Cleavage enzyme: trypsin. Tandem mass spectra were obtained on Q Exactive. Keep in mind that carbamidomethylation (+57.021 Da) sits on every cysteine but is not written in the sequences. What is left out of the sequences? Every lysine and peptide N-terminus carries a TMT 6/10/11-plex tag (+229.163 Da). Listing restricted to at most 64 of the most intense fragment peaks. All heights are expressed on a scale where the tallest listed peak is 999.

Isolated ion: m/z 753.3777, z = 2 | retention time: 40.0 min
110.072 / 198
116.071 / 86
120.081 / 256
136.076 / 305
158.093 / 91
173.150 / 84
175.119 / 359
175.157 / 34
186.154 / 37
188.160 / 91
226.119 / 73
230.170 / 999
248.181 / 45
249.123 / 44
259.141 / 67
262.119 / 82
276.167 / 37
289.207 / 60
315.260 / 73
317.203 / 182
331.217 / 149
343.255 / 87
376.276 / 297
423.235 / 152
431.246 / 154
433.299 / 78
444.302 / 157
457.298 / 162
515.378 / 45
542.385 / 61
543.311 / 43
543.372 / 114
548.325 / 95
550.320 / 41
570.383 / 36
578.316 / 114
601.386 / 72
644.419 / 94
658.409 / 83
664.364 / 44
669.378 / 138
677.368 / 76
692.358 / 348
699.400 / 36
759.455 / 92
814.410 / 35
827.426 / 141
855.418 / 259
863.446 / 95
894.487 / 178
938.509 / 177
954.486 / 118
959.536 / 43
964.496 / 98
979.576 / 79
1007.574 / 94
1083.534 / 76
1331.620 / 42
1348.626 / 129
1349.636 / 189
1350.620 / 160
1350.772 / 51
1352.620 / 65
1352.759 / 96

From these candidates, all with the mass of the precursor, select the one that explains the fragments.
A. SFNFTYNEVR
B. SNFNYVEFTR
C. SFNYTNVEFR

Option B: SNFNYVEFTR. Matched ions (b and y): 3 for A, 11 for B and 3 for C.

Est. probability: 99%
Identified fragments:
120.081	imm F
136.076	imm Y
158.093	y1-NH3
175.119	y1
230.170	cleaved tag
259.141	y2-NH3
276.167	y2
289.207	a1
317.203	b1
423.235	y3
431.246	b2
550.320	a3
578.316	b3
664.364	a4
692.358	b4
814.410	y6
827.426	a5
855.418	b5
954.486	b6
1083.534	b7